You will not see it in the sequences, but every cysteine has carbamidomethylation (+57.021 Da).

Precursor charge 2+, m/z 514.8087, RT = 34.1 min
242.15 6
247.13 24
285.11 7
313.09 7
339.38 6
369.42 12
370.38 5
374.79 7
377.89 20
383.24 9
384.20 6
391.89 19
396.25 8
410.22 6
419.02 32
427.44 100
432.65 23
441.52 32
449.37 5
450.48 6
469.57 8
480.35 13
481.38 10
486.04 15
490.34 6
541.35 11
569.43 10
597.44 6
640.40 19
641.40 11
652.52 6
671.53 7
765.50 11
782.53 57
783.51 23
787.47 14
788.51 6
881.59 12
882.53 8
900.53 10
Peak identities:
- b2+, 242.15
- y2+, 247.13
- b8++, 391.89
- b9++, 441.52
- b4-H2O+, 480.35
- b5+, 569.43
- b8-NH3+, 765.50
- b8+, 782.53
- b8+ M+1, 783.51
- y8+, 787.47
- y8+ M+1, 788.51
- b9+, 881.59
- y9+, 900.53
Peptide matches: {"KIKQAGGVVE": "99%"}
Formula: C45H81N13O14; Calculated monoisotopic mass: 1027.6026 Da; Share of listed intensity explained: 39%; Bonds covered: 5 of 9; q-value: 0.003; Observed mass: 1027.603 Da; Order not shown by the fragments: K3-A5, G6-V8

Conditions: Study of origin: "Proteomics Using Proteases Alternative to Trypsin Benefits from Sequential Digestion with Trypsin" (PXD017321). The biological material was derived from Schizosaccharomyces pombe OY26. The sample: strain: oy26; material: whole cell lysate; extract: in-gel digest with GluC. Proteins were cut into peptides with Glu-C. Instrument = LTQ Orbitrap Elite; fragmentation = CID. Low-resolution MS/MS; allow 0.5 m/z on fragment masses.